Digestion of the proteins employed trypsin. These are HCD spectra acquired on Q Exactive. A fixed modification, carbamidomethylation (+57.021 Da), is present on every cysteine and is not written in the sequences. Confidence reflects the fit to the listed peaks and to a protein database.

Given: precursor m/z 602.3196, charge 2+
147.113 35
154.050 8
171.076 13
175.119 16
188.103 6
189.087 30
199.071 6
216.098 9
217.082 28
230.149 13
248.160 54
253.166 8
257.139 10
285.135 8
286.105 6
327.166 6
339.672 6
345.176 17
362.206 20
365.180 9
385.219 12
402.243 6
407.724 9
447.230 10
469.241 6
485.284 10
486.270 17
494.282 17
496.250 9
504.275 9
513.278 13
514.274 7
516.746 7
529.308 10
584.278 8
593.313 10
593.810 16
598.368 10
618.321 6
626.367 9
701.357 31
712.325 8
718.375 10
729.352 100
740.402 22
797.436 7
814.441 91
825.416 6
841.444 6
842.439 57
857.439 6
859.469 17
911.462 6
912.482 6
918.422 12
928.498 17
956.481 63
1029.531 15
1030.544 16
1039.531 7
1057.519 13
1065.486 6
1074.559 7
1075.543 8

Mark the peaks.
147.113: y1
188.103: int. NT-28
189.087: a2
199.071: b2-18
216.098: int. NT
217.082: b2
230.149: y2-18
248.160: y2
345.176: y3-17
362.206: y3
365.180: b6^2
385.219: int. IRD
469.241: b4-17
485.284: y8-18^2
486.270: b4
494.282: y8^2
513.278: int. IRDQ
593.313: parent-18^2
593.810: parent-17^2
701.357: a6
712.325: b6-17
718.375: y6
729.352: b6
814.441: a7
825.416: b7-17
842.439: b7
857.439: y7-17
956.481: b8
1029.531: a9
1057.519: b9

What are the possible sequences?
SEIRDQINTK
Confidence in the match: 98%
Runners-up: -